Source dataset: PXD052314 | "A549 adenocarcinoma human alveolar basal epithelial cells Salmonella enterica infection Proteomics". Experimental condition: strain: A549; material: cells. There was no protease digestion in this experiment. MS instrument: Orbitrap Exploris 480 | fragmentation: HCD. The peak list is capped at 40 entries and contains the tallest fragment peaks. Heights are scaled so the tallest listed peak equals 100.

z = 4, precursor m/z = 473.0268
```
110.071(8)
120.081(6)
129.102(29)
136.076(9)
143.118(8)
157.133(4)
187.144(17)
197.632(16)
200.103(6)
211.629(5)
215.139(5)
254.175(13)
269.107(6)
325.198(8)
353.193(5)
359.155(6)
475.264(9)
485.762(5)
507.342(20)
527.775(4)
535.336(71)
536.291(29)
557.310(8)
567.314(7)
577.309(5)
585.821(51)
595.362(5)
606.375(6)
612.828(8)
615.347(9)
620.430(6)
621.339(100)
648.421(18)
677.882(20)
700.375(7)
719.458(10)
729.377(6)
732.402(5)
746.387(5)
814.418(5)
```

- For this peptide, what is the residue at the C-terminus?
  Glutamine, Q.

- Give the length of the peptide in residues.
  Length: 17 residues.

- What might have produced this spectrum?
  PRAPIIAVTRNPQTARQ
Certainty: 99%

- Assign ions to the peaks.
  y4 (475.26), y6 +PQ (700.38), y7 +N (814.42), y8(2+) +R (485.76), y9(2+) +T (536.29), y10(2+) +V (585.82), y11(2+) +A (621.34), y12(2+) +I (677.88), b3 +PRA (325.20), b4(2+) +P (211.63), b5 +I (535.34), b6 +I (648.42), b7 +A (719.46), b11(2+) (595.36), y9-NH3(2+) (527.78), y10-NH3(2+) (577.31), y11-NH3(2+) (612.83), a5 (507.34), a6 (620.43)

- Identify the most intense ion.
  You are looking at y11(2+) at m/z 621.339, which corresponds to the last 11 residues (AVTRNPQTARQ), charge 2+.

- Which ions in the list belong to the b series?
  b3, b4, b5, b6, b7 and b11.